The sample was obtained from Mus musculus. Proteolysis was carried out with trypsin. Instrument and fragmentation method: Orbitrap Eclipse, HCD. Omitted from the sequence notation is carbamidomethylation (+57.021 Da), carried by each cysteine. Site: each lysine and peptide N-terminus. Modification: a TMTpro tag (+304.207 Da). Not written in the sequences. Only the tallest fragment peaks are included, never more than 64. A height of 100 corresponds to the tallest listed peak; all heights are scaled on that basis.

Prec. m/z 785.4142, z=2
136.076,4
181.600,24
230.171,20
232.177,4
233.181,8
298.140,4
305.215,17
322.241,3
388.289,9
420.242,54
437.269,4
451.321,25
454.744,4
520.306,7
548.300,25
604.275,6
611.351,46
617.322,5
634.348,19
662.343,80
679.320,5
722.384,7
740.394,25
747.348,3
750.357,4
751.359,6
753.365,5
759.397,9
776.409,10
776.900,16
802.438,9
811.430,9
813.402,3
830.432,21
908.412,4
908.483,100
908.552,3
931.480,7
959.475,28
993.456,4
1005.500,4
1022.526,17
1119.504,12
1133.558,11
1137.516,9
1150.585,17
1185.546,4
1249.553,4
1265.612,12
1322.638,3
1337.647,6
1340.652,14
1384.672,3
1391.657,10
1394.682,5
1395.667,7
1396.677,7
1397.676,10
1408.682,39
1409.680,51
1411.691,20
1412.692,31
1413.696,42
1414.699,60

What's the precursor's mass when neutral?
1568.814 Da, found by subtracting 1.00728 from the m/z and multiplying the difference by 2.

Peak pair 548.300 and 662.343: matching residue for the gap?
It works out to 114.043, which fits asparagine (N) (residue mass 114.043).

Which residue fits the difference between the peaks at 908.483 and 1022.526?
The gap amounts to 114.043; the matching residue is asparagine (N) at residue mass 114.043.

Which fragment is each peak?
451.32 -> y1+ +K; 611.35 -> y2+ +C; 740.39 -> y3+ +E; 811.43 -> y4+ +A; 908.48 -> y5+ +P; 454.74 -> y5++; 1022.53 -> y6+ +N; 1150.59 -> y7+ +Q; 420.24 -> b1+ +D; 548.30 -> b2+ +Q; 662.34 -> b3+ +N; 759.40 -> b4+ +P; 830.43 -> b5+ +A; 959.48 -> b6+ +E; 1119.50 -> b7+ +C; 722.38 -> y3-H2O+; 1005.50 -> y6-NH3+; 1133.56 -> y7-NH3+; 813.40 -> b5-NH3+; 520.31 -> a2+; 634.35 -> a3+; 802.44 -> a5+; 931.48 -> a6+; 776.41 -> parent-H2O++; 776.90 -> parent-NH3++; 298.14 -> int PAE; 305.22 -> tag ion

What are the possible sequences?
DQNPAECK (confidence 0.99)

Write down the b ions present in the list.
b1, b2, b3, b4, b5, b6 and b7.

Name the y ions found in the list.
y1, y2, y3, y4, y5, y6 and y7.

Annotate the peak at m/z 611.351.
m/z 611.351 = y2+; the last 2 residues (CK), charge 1+.